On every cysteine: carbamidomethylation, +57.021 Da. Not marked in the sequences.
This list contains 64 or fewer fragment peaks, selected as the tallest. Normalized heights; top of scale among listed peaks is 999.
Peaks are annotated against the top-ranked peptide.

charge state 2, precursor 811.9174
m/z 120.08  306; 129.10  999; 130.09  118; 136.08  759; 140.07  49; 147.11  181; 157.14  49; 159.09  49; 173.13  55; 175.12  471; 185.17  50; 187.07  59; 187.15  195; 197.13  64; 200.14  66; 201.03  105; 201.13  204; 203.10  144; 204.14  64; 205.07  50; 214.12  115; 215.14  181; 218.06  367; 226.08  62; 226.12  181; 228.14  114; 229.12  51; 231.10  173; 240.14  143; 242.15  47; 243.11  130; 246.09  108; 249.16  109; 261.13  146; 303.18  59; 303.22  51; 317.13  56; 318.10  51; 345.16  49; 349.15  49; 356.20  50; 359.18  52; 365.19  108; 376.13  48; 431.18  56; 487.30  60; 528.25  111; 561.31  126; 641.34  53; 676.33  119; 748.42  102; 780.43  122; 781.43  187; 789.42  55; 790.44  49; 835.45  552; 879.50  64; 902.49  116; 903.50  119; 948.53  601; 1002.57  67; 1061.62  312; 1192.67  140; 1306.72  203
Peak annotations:
immonium F 120.08
y1 175.12
b2 218.06
y2 303.18
b3 317.13
VNM internal 345.16
SNF internal 349.15
NML internal 359.18
b4 431.18
y4 487.30
y6 748.42
y7 835.45
y8 948.53
y9 1061.62
y10 1192.67
y11 1306.72
Leading candidate: GCVNMLISNFALQR
Posterior probability: 0.99
Modified residues: only the fixed ones
Molecular formula: C69H115N21O20S2
Calculated monoisotopic mass: 1621.8069 Da
Bond coverage: 10 of 13
Observed mass: 1621.820 Da

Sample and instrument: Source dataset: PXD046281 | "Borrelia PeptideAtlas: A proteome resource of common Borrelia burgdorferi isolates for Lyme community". The material is from Borreliella burgdorferi. Conditions of this sample: strain: B31; time: stationary phase; method: Q Exactive.